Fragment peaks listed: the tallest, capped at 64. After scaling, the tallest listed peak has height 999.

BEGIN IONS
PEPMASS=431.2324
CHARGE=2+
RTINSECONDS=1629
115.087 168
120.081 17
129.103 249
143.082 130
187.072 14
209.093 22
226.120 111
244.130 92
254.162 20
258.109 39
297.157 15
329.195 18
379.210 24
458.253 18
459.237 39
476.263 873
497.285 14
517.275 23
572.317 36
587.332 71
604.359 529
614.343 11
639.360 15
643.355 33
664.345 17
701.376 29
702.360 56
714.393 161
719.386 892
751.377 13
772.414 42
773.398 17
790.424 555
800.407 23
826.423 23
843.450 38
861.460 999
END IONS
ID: AADKPRGF
Confidence in the match: almost certain, 99%
Other contenders: none
Elemental formula: C38H60N12O11; Calculated mass: 860.4505 Da; Precursor error: -0.2 ppm; Organism: Homo sapiens; Observed mass: 860.450 Da; Stretches of unproven order: G7-F8
Peak identities:
861.46	parent
719.39	y6
476.26	y4
790.42	y7
604.36	y5
115.09	a2
143.08	b2
244.13	int(DK)
587.33	y5-NH3
702.36	y6-NH3
772.41	y7-H2O
459.24	y4-NH3
258.11	b3
701.38	y6-H2O
379.21	y3
254.16	int(PR)
458.25	y4-H2O
120.08	Imm-F
773.40	y7-NH3
639.36	b6
497.29	int(DKPR)
187.07	int(AD)

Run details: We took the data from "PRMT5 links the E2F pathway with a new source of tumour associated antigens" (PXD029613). The sample was taken from Homo sapiens. Experimental condition: strain: HCT116; material: colon cancer cells. Sample preparation did not include digestion with a protease. The mass spectrometer used for acquisition was Orbitrap Fusion Lumos.